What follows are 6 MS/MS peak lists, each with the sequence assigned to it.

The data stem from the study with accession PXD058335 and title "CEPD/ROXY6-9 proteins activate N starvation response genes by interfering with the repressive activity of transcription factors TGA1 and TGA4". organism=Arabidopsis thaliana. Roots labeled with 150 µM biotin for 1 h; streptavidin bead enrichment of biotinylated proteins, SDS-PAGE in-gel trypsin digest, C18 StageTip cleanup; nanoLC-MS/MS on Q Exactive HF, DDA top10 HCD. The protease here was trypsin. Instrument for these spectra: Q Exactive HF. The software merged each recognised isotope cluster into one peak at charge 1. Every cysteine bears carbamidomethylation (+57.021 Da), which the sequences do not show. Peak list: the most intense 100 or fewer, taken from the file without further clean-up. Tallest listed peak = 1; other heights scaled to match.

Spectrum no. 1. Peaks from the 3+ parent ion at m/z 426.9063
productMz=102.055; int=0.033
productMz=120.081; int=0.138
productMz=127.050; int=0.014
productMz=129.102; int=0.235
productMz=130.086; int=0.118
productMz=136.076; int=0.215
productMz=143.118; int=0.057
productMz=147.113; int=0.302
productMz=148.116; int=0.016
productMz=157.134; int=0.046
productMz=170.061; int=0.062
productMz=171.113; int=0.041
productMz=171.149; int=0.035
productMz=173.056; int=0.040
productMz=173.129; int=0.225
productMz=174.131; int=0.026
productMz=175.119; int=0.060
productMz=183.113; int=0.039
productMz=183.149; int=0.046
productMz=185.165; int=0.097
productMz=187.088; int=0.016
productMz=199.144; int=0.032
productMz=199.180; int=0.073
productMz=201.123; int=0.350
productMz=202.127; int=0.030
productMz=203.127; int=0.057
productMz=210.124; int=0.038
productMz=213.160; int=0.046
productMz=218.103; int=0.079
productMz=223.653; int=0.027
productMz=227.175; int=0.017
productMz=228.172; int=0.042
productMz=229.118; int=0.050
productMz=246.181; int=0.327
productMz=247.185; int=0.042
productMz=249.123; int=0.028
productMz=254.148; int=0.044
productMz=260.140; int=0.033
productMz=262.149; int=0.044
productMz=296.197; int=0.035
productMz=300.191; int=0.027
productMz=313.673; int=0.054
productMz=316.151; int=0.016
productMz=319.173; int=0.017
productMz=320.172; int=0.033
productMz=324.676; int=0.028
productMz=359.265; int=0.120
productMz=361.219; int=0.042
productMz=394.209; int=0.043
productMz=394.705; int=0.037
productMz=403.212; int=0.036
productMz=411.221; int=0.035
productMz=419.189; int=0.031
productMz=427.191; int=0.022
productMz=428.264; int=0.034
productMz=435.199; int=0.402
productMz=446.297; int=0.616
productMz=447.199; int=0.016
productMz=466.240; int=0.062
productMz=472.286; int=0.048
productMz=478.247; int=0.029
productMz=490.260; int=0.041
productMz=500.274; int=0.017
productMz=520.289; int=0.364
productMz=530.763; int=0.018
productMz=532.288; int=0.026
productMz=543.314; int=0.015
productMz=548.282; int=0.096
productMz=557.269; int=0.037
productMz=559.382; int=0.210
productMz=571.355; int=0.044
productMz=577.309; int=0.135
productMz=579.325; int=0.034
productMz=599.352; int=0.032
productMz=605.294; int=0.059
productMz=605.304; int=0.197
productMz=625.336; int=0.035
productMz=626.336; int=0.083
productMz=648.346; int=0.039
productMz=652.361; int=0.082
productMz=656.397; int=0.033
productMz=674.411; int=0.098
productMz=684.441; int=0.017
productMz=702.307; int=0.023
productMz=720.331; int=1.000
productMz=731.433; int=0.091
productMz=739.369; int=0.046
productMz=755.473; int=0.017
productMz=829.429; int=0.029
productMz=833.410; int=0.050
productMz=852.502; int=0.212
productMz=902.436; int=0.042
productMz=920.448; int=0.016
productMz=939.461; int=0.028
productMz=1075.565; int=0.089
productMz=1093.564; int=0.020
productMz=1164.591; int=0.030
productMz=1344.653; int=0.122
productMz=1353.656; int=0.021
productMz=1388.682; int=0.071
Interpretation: YRDLGDLSIVK - 0.99
Peaks accounted for: b6 720.331, y4 446.297, b3 435.199, a4 520.289, int(LS) 201.123, y2 246.181, y1 147.113, y1-H2O 129.102, int(LS-CO) 173.129, Y immonium 136.076, y5 559.382, b5 605.304, a5 577.309, y3 359.265, y1-NH3 130.086, y6 674.411, int(IV-CO) 185.165, b4 548.282, y7 731.433, b3 2+ 218.103, int(LG-CO) 143.118, int(DL) 229.118, b7 833.410, int(IV) 213.160, b8-H2O 902.436, y2-H2O 228.172, y2 isotope 247.185, int(LG) 171.113, int(GD) 173.056, int(LS-H2O) 183.113, y6-H2O 656.397, b2 320.172, int(LS) isotope 202.127, y4 2+ 223.653, int(SIV) 300.191, int(LS-CO) isotope 174.131, b8 920.448, y1 isotope 148.116, int(DLS) 316.151

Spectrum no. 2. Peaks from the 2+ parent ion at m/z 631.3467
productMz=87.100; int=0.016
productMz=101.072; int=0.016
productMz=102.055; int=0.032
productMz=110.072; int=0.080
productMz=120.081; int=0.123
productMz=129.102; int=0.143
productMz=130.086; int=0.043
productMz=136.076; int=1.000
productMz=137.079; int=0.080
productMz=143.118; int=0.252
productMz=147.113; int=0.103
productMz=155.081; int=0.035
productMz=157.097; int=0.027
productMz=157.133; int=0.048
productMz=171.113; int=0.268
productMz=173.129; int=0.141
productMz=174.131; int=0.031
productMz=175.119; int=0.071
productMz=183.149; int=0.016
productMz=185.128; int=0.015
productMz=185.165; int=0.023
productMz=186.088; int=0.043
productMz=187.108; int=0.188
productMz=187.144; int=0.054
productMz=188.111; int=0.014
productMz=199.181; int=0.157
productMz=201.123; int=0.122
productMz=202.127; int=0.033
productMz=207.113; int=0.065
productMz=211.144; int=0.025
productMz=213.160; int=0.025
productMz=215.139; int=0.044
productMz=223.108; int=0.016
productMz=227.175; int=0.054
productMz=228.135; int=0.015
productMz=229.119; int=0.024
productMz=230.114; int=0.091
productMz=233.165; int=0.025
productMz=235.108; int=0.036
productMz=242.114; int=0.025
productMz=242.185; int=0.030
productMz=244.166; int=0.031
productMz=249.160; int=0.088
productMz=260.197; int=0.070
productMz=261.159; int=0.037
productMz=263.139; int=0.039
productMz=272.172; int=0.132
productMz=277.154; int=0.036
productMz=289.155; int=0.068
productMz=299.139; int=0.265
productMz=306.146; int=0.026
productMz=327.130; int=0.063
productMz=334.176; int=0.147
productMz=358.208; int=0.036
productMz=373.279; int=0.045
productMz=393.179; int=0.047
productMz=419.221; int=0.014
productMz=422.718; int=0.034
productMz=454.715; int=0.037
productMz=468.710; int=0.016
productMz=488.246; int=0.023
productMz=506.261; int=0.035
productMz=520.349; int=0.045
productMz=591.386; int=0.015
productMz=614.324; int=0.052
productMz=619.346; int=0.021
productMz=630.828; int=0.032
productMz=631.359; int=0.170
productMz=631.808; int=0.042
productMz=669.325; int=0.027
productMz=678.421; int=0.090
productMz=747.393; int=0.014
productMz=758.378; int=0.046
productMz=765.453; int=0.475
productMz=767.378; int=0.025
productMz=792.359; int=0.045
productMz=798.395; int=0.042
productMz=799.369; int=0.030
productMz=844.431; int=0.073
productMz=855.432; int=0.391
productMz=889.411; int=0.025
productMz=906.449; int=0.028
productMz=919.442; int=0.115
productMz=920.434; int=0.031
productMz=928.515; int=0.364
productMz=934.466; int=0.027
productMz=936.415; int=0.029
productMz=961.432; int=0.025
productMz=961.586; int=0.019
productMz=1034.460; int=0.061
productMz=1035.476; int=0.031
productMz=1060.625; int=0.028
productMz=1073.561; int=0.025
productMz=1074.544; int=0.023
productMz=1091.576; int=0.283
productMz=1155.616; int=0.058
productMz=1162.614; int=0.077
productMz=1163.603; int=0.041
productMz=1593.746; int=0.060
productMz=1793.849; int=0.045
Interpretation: VAYYSSAFLLK - 0.99
Peaks accounted for: Y immonium 136.076, y7 765.453, y8 928.515, y9 1091.576, b2 171.113, a2 143.118, int(LL-CO) 199.181, b3 334.176, y1-H2O 129.102, F immonium 120.081, y1 147.113, y6 678.421, Y immonium isotope 137.079, y10 1162.614, y2 260.197, int(AY-CO) 207.113, int(LL) 227.175, int(SSAF) 393.179, y3 373.279, y4 520.349, y1-NH3 130.086, int(FL) 261.159, int(AY) 235.108, y2-H2O 242.185, int(SAF) 306.146, b8 889.411, y9-H2O 1073.561, int(FL-CO) 233.165, y9-NH3 1074.544, y5 591.386

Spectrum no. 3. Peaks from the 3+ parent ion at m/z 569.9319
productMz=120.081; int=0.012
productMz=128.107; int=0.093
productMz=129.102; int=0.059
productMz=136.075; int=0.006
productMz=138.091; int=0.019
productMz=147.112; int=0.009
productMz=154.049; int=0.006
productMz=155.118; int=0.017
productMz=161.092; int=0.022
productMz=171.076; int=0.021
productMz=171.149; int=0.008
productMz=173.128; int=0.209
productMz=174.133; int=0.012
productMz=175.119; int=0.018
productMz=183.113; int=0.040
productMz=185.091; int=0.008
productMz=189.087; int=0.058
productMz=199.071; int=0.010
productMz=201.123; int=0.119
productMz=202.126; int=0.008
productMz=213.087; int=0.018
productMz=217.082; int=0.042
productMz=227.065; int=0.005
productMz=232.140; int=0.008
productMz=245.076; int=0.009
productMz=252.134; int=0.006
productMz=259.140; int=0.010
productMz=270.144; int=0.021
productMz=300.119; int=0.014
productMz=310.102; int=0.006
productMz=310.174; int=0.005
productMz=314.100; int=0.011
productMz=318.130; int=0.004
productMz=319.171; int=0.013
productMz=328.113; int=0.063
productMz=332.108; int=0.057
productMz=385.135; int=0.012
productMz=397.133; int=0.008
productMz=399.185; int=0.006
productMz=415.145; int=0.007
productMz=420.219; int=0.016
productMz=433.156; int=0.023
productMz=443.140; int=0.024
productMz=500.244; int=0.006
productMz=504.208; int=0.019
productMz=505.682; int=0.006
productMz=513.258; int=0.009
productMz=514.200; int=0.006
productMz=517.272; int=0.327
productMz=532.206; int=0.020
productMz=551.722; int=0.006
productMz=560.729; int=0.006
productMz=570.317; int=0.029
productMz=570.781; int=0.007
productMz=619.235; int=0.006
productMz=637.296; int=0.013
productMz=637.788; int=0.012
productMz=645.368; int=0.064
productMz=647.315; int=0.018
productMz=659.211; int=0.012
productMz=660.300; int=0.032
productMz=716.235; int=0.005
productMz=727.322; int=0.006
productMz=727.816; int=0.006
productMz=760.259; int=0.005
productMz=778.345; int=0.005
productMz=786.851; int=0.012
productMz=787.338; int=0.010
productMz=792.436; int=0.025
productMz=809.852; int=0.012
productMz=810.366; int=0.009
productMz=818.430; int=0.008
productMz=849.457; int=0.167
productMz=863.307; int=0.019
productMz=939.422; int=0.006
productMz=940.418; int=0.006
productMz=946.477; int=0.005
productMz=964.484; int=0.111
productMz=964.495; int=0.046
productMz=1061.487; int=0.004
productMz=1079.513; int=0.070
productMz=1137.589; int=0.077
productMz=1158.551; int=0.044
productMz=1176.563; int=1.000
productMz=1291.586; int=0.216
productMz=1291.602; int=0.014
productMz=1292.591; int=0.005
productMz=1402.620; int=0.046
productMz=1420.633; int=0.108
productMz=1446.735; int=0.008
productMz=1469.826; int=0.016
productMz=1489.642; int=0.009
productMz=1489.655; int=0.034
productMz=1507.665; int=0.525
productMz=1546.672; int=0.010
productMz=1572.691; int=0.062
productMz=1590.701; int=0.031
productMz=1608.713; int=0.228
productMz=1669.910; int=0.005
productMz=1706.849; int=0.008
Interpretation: VTSEDPDDGFKPTSGR - 0.99
Peaks accounted for: y11 1176.563, y14 1507.665, y5 517.272, y15 1608.713, y12 1291.586, a2 173.128, y8 849.457, b2 201.123, y9 964.484, y13 1420.633, y10 1079.513, y6 645.368, int(DPD) 328.113, int(TS) 189.087, int(SED) 332.108, y13-H2O 1402.620, y11-H2O 1158.551, int(SE) 217.082, b2-H2O 183.113, y14-H2O 1489.655, int(PDDGFK) 660.300, y15-H2O 1590.701, y7 792.436, int(DPDD) 443.140, int(TSED) 433.156, int(TS-CO) 161.092, int(TS-H2O) 171.076, b3-H2O 270.144, int(PDDGF) 532.206, int(DP) 213.087, y1 175.119, y4 420.219, int(TSE-H2O) 300.119, y12-H2O 2+ 637.296, y3 319.171, F immonium 120.081, int(PDDG) 385.135, y12-NH3 2+ 637.788, a2 isotope 174.133, int(SED-H2O) 314.100, y5 2+ 259.140, int(SE-H2O) 199.071, int(ED) 245.076, b2 isotope 202.126, int(DP-CO) 185.091, y2 232.140, y5-NH3 500.244, b4-H2O 399.185, y12 isotope 1292.591, y9-H2O 946.477, int(ED-H2O) 227.065, int(TSE) 318.130

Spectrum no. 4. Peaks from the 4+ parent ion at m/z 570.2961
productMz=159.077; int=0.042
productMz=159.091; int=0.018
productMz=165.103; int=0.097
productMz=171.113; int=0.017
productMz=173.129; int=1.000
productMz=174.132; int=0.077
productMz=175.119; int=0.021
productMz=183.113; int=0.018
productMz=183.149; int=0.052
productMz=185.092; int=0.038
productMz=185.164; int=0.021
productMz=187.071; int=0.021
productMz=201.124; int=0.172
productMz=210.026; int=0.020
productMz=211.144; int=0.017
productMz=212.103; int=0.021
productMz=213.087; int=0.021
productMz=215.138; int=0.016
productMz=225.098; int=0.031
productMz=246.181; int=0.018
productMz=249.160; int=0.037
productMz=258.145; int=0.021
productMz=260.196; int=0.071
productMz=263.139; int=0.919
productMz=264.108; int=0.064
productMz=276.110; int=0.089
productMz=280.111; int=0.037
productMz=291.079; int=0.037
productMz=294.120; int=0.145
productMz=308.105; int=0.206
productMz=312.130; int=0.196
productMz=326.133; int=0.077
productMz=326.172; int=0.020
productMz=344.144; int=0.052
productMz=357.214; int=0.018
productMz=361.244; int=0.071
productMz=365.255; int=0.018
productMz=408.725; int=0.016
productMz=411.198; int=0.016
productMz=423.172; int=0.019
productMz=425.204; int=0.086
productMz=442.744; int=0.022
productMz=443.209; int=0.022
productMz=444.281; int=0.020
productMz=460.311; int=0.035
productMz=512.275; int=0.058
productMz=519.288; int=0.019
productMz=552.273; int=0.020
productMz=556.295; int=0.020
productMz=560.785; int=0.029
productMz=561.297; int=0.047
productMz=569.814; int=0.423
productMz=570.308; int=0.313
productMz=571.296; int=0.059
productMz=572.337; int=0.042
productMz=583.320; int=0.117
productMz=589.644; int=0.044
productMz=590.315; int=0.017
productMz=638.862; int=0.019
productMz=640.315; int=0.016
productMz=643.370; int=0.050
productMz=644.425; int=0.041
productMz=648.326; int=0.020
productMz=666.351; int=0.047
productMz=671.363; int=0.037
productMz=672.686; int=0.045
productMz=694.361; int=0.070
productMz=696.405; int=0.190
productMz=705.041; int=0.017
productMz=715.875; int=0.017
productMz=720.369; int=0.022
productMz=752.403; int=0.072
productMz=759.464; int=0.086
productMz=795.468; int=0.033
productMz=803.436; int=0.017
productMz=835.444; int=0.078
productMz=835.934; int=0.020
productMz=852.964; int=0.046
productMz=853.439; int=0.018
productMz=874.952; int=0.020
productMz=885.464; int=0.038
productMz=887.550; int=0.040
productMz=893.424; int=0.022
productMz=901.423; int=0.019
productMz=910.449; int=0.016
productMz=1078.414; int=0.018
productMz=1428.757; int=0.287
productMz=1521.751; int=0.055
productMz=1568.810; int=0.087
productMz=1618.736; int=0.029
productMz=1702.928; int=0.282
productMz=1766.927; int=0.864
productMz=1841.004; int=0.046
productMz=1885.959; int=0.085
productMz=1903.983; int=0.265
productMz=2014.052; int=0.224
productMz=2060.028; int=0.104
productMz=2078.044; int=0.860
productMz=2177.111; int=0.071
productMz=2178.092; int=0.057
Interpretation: TVSSHPTYEEM[Oxidation]IKDAIVTLK - 0.99
Peaks accounted for: a2 173.129, y15 1766.927, y18 2078.044, y15-CH4SO 1702.928, y16 1903.983, y18-CH4SO 2014.052, int(SSH) 312.130, b2 201.124, int(SSH-H2O) 294.120, y18-H2O 2060.028, y13 1568.810, y7 759.464, y16-H2O 1885.959, y14 2+ 835.444, a2 isotope 174.132, y19 2177.111, y3 361.244, y2 260.196, y15 3+ 589.644, int(DA-CO) 159.077, y6 644.425, y8 887.550, y4 460.311, int(SH) 225.098, int(DA) 187.071, y8 2+ 444.281, y15-H2O 2+ 874.952, y11 2+ 638.862, b16-NH3 2+ 901.423, b2-H2O 183.113, int(IKD) 357.214, y14-CH4SO 2+ 803.436, int(VSSH) 411.198, int(TL) 215.138

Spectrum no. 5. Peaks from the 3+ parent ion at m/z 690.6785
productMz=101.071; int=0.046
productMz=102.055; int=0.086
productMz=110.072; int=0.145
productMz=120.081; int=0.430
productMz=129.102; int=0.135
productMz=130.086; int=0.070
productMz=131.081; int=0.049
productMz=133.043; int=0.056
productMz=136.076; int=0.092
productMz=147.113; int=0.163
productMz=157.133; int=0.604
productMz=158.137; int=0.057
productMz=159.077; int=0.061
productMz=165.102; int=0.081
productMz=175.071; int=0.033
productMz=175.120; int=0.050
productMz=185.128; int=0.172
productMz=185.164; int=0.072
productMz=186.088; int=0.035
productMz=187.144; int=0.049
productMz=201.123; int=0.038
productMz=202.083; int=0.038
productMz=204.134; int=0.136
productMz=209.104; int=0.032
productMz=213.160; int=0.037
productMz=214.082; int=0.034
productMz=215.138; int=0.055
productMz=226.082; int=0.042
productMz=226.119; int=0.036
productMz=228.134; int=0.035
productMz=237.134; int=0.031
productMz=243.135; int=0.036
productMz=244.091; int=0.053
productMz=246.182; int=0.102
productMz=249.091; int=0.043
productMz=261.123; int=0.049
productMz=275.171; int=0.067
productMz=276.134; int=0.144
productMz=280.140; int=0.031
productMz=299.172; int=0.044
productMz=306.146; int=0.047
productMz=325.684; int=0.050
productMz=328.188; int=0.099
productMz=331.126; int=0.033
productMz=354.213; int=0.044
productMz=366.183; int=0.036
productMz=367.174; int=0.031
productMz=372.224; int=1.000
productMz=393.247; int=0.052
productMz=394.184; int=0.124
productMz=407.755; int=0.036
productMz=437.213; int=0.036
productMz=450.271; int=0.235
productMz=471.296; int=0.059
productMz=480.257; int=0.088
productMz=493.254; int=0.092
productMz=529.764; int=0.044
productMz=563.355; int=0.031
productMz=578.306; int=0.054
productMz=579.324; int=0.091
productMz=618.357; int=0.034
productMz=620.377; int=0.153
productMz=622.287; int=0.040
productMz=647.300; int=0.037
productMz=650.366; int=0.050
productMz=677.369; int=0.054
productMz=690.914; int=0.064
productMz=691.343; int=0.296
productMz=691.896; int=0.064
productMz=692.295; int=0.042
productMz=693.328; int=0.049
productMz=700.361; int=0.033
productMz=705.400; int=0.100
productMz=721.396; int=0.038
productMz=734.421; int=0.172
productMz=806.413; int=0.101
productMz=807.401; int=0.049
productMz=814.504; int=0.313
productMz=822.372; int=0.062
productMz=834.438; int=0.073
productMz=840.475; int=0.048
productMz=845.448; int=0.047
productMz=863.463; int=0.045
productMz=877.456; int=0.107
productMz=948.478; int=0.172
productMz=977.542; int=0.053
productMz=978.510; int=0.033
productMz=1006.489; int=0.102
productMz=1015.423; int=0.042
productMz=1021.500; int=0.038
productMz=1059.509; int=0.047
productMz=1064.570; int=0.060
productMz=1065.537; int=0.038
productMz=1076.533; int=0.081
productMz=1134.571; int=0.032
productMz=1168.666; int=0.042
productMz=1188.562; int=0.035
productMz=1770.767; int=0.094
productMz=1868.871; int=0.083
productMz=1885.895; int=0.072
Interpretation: AINAAHVEAESNENGIGFVK - 0.99
Peaks accounted for: a2 157.133, F immonium 120.081, y4 450.271, b2 185.128, y7 734.421, y1 147.113, y6 620.377, H immonium 110.072, y1-H2O 129.102, int(NAAH) 394.184, b9 877.456, b10 1006.489, y2 246.182, b8 806.413, E immonium 102.055, y18-NH3 1868.871, y18 1885.895, y1-NH3 130.086, a2 isotope 158.137, b6 578.306, b7 677.369, y3 393.247, y8-H2O 845.448, y8 863.463, b3 299.172, int(AHVE) 437.213, int(GIG) 228.134, int(ESN) 331.126, y5 563.355, int(AAH) 280.140

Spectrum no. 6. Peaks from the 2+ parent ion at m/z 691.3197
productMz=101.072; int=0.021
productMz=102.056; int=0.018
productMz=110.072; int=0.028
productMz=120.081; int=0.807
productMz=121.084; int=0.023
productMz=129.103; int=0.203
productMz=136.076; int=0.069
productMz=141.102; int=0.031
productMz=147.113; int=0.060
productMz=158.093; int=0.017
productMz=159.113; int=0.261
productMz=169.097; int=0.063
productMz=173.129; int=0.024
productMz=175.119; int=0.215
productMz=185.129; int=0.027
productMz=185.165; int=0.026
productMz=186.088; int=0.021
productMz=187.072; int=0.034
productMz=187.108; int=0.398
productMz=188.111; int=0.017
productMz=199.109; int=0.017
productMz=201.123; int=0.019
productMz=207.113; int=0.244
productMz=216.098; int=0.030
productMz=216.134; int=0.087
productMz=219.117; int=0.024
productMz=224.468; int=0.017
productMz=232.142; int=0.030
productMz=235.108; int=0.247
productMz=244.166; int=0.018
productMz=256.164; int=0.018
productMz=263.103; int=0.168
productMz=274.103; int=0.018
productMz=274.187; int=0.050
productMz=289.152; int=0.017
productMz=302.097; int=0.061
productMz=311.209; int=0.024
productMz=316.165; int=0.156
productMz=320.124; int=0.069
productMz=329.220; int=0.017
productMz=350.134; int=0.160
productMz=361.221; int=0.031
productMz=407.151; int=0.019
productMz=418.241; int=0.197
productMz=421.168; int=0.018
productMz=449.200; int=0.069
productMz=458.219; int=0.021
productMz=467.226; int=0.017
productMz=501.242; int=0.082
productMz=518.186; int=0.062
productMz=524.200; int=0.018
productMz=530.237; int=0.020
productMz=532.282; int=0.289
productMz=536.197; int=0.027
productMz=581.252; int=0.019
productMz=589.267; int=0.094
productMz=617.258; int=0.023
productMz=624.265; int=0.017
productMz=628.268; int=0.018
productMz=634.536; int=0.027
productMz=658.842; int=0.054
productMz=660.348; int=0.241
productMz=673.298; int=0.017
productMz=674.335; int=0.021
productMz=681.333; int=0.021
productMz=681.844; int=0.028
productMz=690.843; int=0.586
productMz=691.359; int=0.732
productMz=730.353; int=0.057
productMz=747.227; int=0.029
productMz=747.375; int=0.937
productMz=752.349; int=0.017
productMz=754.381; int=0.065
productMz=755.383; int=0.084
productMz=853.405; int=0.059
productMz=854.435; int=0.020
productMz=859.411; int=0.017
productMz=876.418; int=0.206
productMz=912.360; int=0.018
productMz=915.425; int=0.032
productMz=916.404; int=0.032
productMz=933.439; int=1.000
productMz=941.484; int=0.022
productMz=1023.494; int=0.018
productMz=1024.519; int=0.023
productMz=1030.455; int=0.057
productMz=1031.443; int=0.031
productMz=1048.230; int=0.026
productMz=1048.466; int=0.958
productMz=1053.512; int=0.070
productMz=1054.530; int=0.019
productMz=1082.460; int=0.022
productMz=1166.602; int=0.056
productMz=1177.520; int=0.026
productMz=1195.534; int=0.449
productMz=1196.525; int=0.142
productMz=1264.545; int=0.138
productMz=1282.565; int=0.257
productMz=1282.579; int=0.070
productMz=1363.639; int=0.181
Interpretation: VSFDGESQNGSVR - 0.99
Peaks accounted for: y9 933.439, y10 1048.466, y7 747.375, F immonium 120.081, y11 1195.534, b2 187.108, y5 532.282, a2 159.113, y12 1282.565, int(SF) 235.108, int(SF-CO) 207.113, y6 660.348, y1 175.119, y8 876.418, y4 418.241, int(FD) 263.103, int(SFD) 350.134, b3-H2O 316.165, y12-H2O 1264.545, y11-H2O 2+ 589.267, int(FDG) 320.124, b4 449.200, b2-H2O 169.097, int(DGE) 302.097, y7-NH3 730.353, y10-H2O 1030.455, y2 274.187, int(GE) 187.072, y9-NH3 916.404, y9-H2O 915.425, y10-NH3 1031.443, y3 361.221, int(SQ) 216.098, y11-H2O 1177.520, b6-H2O 617.258, F immonium isotope 121.084, Q immonium 101.072, y9-H2O 2+ 458.219, E immonium 102.056, int(GES) 274.103, b2 isotope 188.111, y9 2+ 467.226, y1-NH3 158.093